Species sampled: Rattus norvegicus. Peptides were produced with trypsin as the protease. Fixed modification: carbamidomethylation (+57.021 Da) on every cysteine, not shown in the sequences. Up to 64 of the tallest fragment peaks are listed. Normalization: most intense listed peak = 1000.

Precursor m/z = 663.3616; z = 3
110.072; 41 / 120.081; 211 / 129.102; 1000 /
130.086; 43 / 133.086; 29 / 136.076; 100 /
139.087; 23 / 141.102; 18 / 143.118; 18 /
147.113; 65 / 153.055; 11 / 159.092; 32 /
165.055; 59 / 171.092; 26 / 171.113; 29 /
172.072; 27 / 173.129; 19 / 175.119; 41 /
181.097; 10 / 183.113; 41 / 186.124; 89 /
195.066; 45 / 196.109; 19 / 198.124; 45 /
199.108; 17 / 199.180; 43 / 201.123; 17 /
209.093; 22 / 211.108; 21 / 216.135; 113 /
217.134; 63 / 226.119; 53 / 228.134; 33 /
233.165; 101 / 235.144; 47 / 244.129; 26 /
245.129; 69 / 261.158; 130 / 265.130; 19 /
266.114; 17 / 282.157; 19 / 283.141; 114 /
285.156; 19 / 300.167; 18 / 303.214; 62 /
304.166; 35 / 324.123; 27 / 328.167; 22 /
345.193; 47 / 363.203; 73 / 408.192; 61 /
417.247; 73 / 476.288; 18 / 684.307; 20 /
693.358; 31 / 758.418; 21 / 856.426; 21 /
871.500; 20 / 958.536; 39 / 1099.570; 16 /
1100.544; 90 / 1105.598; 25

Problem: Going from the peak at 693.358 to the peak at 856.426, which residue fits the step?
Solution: The step is 163.068; tyrosine (Y) has residue mass 163.063 and matches it.

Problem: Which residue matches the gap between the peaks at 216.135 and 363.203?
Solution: The spacing comes out at 147.068. That corresponds to phenylalanine (F), residue mass 147.068.

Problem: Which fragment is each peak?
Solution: y1 (147.113), y2 (261.158), y4 (417.247), y6 (693.358), y7 (856.426), y9 (1100.544), b2 (216.135), b3 (363.203), b4 (476.288), y1-H2O (129.102), y1-NH3 (130.086), y2-NH3 (244.129), b2-H2O (198.124), b2-NH3 (199.108), b3-H2O (345.193), b8-NH3 (871.500), internal ING (285.156), internal NGK (300.167), internal PFY (408.192), internal PFYFQ(+0.98) (684.307), imm F (120.081), imm Y (136.076)

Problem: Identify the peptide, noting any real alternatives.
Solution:
1. SKFLINGKPFYFQ(+0.98)GVNK (0.95)

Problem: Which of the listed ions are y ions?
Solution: y1, y2, y4, y6, y7 and y9.

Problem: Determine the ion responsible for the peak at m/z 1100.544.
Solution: The signal at m/z 1100.544 corresponds to y9, namely the last 9 residues (PFYFQGVNK), charge 1+.

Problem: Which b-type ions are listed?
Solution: b2, b3 and b4.

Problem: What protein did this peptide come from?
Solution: Beta-glucuronidase (Gusb, P06760), residues 330 to 346.